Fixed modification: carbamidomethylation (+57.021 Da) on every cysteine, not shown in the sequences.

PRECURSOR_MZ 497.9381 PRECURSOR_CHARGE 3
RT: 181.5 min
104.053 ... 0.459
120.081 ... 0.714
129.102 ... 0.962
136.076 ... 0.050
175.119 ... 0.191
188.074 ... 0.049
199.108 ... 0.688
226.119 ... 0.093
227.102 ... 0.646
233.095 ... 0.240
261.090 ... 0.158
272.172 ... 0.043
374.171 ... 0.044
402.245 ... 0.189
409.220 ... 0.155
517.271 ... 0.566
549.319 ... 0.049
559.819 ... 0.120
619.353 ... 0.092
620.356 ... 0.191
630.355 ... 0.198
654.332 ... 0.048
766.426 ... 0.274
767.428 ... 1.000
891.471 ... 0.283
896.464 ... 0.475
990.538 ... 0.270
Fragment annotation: y1 175.119, y3 402.245, y4 517.271, y5 630.355, y7 891.471, y8 990.538, y9^2 559.819, b2 261.090, b3 374.171, a2 233.095, imm M 104.053, imm F 120.081
First choice: MEIKVNFLDNLR
Estimated confidence: 99%
Modified residues: none
Elemental formula: C66H110N18O19S
Matched intensity: 42%
Bonds covered: 8 of 11
Source protein: Cofactor of beta-methylthiolation of ribosomal protein S12 (ycaO, Q88GU7)
Organism: Pseudomonas putida

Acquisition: The origin of the sample is Pseudomonas putida KT2440. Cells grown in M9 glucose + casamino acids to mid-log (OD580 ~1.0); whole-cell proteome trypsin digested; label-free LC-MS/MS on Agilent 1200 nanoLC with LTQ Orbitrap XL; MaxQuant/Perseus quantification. Conditions of this sample: strain: PaW85 (KT2440 isogenic); material: whole cells; genotype: wild type; medium: M9 glucose + casamino acids; time: mid-log phase. Digestion was done with trypsin. MS instrument: LTQ Orbitrap XL.